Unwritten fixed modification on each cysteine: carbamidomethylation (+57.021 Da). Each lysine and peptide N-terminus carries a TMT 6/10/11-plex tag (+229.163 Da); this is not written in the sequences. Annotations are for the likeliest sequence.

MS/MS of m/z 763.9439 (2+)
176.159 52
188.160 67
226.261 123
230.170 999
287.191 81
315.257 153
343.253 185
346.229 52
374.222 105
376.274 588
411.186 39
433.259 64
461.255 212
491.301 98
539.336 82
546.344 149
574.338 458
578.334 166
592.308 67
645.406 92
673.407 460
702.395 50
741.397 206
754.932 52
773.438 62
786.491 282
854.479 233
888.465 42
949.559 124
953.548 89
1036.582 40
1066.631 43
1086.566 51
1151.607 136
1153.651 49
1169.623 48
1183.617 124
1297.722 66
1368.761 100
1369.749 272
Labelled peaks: y1 376.274 | y2 491.301 | y3 578.334 | y4 741.397 | y5 854.479 | y6 953.548 | y7 1066.631 | b1 287.191 | b2 374.222 | b3 461.255 | b4 574.338 | b5 673.407 | b6 786.491 | b7 949.559 | b8 1036.582 | b9 1151.607 | a2 346.229 | a3 433.259 | a4 546.344 | precursor-H2O^2 754.932 | whole tag 230.170
Interpretation: GSSLVLYSDK
Est. probability: 99%
Modified residues: only the fixed ones
Theoretical neutral mass: 1525.8758 Da
Backbone bonds with an ion: 9 of 9
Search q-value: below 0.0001
Measured neutral mass: 1525.873 Da
Order not fixed by the main ion series: none

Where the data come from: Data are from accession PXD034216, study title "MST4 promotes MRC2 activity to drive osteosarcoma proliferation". Source species: Homo sapiens. Conditions of this sample: strain: SaOS-2; material: osteosarcoma cells; tmt mix: MST4 overexpression and empty vector control, three replicates each. Enzymatic digestion was performed using trypsin. The mass spectrometer used was Orbitrap Fusion, with HCD as the fragmentation method.